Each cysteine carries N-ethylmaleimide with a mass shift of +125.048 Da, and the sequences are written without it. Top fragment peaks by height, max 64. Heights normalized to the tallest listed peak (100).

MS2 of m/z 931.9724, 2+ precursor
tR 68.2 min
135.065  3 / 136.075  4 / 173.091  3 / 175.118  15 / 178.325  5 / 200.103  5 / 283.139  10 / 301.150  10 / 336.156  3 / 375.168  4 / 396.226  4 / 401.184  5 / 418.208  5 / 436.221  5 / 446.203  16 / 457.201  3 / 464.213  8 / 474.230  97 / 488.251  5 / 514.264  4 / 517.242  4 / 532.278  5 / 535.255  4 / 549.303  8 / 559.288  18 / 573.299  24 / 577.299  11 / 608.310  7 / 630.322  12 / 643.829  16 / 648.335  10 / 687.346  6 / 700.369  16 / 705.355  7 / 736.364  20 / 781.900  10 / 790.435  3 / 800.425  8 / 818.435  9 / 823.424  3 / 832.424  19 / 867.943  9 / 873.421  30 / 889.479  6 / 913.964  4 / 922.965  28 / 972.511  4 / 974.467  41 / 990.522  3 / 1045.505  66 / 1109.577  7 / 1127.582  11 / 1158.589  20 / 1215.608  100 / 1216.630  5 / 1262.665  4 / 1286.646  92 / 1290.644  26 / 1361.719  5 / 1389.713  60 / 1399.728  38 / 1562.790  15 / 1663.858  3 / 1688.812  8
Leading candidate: GAATYLAGLATHYVPSDR
Conf.: almost certain
Competing matches: none in contention
PTMs: none
Chemical formula: C83H127N23O26
Calculated monoisotopic mass: 1861.9323 Da
Order taken from the database: G1-A2, P15-D17
Assignments: {"immonium Y": 136.075, "int. AT": 173.091, "y1+": 175.118, "b3+": 200.103, "b4-H2O+": 283.139, "b4+": 301.150, "int. ATY": 336.156, "a5+": 436.221, "b5-H2O+": 446.203, "y4-NH3+": 457.201, "b5+": 464.213, "y4+": 474.230, "a6+": 549.303, "b6-H2O+": 559.288, "y5+": 573.299, "b6+": 577.299, "y11++": 608.310, "b7-H2O+": 630.322, "y12++": 643.829, "b7+": 648.335, "b8-H2O+": 687.346, "y13++": 700.369, "b8+": 705.355, "y6+": 736.364, "y14++": 781.900, "b9-H2O+": 800.425, "b9+": 818.435, "y15-H2O++": 823.424, "y15++": 832.424, "y16++": 867.943, "y7+": 873.421, "b10+": 889.479, "precursor-H2O++": 922.965, "b11-H2O+": 972.511, "y8+": 974.467, "b11+": 990.522, "y9+": 1045.505, "b12-H2O+": 1109.577, "b12+": 1127.582, "y10+": 1158.589, "y11+": 1215.608, "y12+": 1286.646, "b13+": 1290.644, "a14+": 1361.719, "b14+": 1389.713, "y13+": 1399.728, "y14+": 1562.790, "b17+": 1688.812}

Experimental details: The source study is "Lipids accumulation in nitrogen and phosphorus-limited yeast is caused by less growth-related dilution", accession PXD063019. The study's record names Yarrowia lipolytica and Rhodotorula toruloides. Sample details: strain: IFO0880; material: cells; method: label-free data-dependent acquisition, Orbitrap Fusion Lumos. enzyme=trypsin. Fragmentation = HCD.